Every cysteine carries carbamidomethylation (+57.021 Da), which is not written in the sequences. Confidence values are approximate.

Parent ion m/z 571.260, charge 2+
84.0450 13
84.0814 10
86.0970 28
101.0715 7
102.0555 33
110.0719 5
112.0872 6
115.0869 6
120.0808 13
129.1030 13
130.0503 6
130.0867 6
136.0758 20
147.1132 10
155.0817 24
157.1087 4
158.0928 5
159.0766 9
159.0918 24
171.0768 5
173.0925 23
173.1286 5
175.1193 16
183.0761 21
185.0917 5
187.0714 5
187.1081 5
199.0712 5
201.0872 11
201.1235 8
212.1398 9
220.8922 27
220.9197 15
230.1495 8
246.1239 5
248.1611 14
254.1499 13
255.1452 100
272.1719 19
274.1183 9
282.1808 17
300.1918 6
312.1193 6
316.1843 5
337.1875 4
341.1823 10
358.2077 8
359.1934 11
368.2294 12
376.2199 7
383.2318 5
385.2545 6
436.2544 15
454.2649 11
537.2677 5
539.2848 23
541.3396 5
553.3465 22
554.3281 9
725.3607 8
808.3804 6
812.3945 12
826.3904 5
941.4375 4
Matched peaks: 147.1132: y1 | 248.1611: y2 | 376.2199: y3 | 539.2848: y4 | 725.3607: y5 | 812.3945: y6 | 941.4375: y7 | 201.0872: b2 | 129.1030: y1-H2O | 130.0867: y1-NH3 | 230.1495: y2-H2O | 358.2077: y3-H2O | 359.1934: y3-NH3 | 183.0761: b2-H2O | 312.1193: b3-H2O | 102.0555: a1 | 173.0925: a2 | 84.0450: Imm-E-H2O | 84.0814: Imm-K-NH3 | 101.0715: Imm-Q | 136.0758: Imm-Y | 159.0918: Imm-W
Sequence: EAESWYQTK
Conf.: 0.99
Other candidates: none in contention
PTMs: none | Formula: C51H72N12O18 | Calculated mass: 1140.5088 Da | Bond coverage: 7 of 8 | Neutral mass: 1140.505 Da | Residues the ladder does not order: E1-A2

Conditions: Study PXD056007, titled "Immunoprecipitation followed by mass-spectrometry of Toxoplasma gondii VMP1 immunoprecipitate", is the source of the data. Biological source: Toxoplasma gondii RH. Sample details: strain: RH TIR1; material: tachyzoites grown in human foreskin fibroblasts; genotype: parental (RHTIR1); treatment: no auxin (IAA); time: 48 h post-infection; extract: anti-HA immunoprecipitate. The digestion used trypsin. Instrument = Q Exactive HF; fragmentation = HCD.